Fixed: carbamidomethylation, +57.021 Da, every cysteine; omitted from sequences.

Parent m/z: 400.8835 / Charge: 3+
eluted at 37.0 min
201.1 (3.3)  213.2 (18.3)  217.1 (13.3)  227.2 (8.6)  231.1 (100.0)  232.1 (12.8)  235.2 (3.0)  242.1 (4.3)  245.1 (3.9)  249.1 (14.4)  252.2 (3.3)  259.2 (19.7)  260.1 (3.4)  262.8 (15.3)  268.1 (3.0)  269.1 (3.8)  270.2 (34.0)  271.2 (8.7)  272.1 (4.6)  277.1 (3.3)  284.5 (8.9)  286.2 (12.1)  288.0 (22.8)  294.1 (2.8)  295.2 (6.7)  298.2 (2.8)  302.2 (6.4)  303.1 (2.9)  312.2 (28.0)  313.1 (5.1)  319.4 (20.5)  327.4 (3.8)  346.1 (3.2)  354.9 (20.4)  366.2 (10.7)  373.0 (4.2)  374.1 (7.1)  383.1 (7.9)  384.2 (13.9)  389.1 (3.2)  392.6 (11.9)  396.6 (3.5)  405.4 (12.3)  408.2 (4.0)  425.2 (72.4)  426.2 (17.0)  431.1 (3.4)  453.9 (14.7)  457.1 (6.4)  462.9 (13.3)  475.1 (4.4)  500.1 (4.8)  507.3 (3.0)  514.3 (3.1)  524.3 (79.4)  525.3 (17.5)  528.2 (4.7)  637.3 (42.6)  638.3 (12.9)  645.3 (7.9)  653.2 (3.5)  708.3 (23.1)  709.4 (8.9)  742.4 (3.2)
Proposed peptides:
  EFDTALVLHR [99%]
Formula: C54H85N15O16; Precursor mass error: -1.0 ppm; Matched intensity: 54%; Bonds covered: 7 of 9; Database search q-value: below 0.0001; Source protein: Uncharacterized HTH-type transcriptional regulator YezE (yezE, Q7WY76); Location: 6-15; Measured neutral mass: 1199.629 Da; Residues the ladder does not order: E1-F2, H9-R10
Peak labels: 213.2 -> y(3)++ or y(5)+++ | 249.1 -> a(2) | 259.2 -> b(2)-H2O | 262.8 -> y(4)++ | 277.1 -> b(2) | 294.1 -> y(2)-H2O | 312.2 -> y(2) | 319.4 -> y(5)++ | 354.9 -> y(6)++ | 374.1 -> b(3)-H2O | 405.4 -> y(7)++ | 408.2 -> y(3)-NH3 | 425.2 -> y(3) | 426.2 -> y(3) iso1 | 462.9 -> y(8)++ | 475.1 -> b(4)-H2O | 524.3 -> y(4) | 525.3 -> y(4) iso1 | 637.3 -> y(5) | 638.3 -> y(5) iso1 | 708.3 -> y(6) | 709.4 -> y(6) iso1

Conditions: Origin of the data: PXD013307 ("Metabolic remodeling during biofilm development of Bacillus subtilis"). Origin (species): Bacillus subtilis subsp. subtilis NCIB 3610 = ATCC 6051 = DSM 10. Experimental condition: strain: NCIB 3610; material: pellicle biofilm cells; time: 32 h. The proteins were cleaved with trypsin. Method used for fragmentation: HCD. Fragment tolerance: 0.5 m/z.